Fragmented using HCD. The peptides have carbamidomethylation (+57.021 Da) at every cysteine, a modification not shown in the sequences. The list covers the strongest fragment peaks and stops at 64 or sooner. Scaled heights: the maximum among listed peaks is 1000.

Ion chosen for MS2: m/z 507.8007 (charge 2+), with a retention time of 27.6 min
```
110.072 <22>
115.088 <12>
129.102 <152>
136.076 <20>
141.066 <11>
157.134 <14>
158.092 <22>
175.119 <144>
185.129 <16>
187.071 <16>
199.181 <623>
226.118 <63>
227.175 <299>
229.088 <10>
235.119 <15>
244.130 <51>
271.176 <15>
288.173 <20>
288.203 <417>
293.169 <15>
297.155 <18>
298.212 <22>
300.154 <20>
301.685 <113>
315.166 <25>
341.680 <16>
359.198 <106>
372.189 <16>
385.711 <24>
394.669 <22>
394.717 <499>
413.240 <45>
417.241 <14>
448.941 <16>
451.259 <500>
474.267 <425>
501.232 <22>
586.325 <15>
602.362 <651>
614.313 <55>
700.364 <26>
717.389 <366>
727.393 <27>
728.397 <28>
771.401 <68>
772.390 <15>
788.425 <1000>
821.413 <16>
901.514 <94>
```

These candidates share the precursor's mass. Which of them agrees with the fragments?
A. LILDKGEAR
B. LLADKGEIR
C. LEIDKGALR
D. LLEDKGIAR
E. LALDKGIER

It is B, LLADKGEIR.

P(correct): 0.99
Annotated peaks: 788.425 (y7), 602.362 (y5), 199.181 (a2), 451.259 (y8^2), 394.717 (y7^2), 474.267 (y4), 288.203 (y2), 717.389 (y6), 227.175 (b2), 175.119 (y1), 301.685 (y5^2), 359.198 (y6^2), 901.514 (y8), 771.401 (y7-NH3), 244.130 (int. DK), 413.240 (b4), 727.393 (b7), 700.364 (y6-NH3), 315.166 (int. ADK), 385.711 (y7-H2O^2), 158.092 (y1-NH3), 298.212 (b3), 300.154 (int. LAD), 372.189 (int. ADKG), 185.129 (int. LA), 187.071 (int. AD), 293.169 (y5-NH3^2), 157.134 (int. LA-CO), 417.241 (y3)